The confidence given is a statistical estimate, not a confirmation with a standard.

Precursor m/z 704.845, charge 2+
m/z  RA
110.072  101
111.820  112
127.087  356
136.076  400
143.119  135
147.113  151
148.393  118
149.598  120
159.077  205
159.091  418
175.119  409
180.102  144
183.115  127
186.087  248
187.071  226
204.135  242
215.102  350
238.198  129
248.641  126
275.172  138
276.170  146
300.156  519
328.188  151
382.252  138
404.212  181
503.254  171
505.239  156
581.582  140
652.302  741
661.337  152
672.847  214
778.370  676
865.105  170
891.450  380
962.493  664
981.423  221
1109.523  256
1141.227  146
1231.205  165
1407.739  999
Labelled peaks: y1 = 147.11, a2 = 159.08, b2 = 187.07, y2 = 204.14, y3 = 275.17, b3 = 300.16, y4 = 404.21, p-64^2 = 672.85, y7 = 778.37, y8 = 891.45, y9 = 962.49, y10 = 1109.52
Interpretation: GELM(ox)ALC(cam)TLEAGK - very high, 99%
PTMs: oxidation on M4 and carbamidomethylation on C7; Theoretical neutral mass: 1407.6738 Da; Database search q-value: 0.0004

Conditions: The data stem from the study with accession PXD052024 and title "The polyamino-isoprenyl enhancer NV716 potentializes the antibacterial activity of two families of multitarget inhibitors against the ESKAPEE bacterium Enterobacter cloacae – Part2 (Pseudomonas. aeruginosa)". The sample was sourced from Pseudomonas aeruginosa BWHPSA046. Experimental condition: strain: PAO1; material: total cell lysate; extract: streptavidin enrichment of desthiobiotin-clicked proteins. Enzymatic digestion was performed using trypsin. The peptides were measured on Q Exactive Plus. Multiply charged fragments may be listed at their singly charged m/z, since the data were charge-deconvoluted.